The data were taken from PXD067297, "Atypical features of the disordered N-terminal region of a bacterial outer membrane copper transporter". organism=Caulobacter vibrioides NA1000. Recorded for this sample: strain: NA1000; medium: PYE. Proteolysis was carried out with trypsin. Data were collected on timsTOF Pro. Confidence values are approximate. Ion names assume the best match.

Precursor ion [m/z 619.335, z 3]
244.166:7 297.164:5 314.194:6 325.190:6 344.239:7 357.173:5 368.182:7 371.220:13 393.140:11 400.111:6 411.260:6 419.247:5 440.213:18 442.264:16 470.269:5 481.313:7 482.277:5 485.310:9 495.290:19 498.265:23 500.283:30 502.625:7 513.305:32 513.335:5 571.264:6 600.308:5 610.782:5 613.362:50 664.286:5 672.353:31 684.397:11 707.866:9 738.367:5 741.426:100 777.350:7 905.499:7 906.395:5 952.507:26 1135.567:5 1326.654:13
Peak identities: 741.426: y(7); 613.362: y(5); 513.305: b(6); 672.353: y(12)²⁺; 500.283: y(4); 952.507: b(10); 495.290: b(6)-H2O; 440.213: internal PIND; 442.264: b(5); 1326.654: y(12)-NH3; 371.220: y(7)²⁺; 684.397: y(6); 393.140: internal NDY; 707.866: y(13)²⁺; 485.310: a(6); 244.166: y(2); 325.190: internal PIN
Peptide: LTGVAAPINDYGAIQQPK [strong]
PTMs: none
Elemental formula: C83H134N22O26
Theoretical neutral mass: 1854.9840 Da
Intensity explained: 73%
Bonds covered: 8 of 17
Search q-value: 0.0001
Protein: TonB-dependent receptor (CCNA_01859, A0A0H3C8C8)
Position in protein: 421-438
Species: Caulobacter vibrioides
Measured neutral mass: 1854.983 Da
Stretches of unproven order: L1-A5, P7-D10, P17-K18